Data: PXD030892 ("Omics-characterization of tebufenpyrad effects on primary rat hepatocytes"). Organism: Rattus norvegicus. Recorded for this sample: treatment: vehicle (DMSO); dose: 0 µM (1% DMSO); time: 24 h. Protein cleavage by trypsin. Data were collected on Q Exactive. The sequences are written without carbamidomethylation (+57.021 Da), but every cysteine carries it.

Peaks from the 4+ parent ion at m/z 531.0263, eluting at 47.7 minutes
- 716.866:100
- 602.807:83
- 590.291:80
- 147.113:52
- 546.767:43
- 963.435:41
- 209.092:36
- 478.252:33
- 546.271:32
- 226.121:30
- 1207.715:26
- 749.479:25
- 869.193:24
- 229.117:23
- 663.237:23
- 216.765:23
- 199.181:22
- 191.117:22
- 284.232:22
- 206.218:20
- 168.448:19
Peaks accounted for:
147.113: y1+
226.121: b2-NH3+
229.117: internal-DI
478.252: y11+++
546.271: y8++
546.767: y8++ 13C
590.291: b5+
602.807: y9++
716.866: y11++
963.435: y7+
Best candidate: NKEFAVDIIKNTHDYWK
Match confidence: fairly high
Other possibilities: n/a
Molecular formula: C98H145N25O28
Precursor mass error: +3.3 ppm
Share of listed intensity explained: 66%
Bonds covered: 6 of 16
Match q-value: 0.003
Protein: inorganic diphosphatase (Ppa1, Q499R7)
Location: 254-270
Taxon: Rattus norvegicus
Precursor neutral mass: 2120.076 Da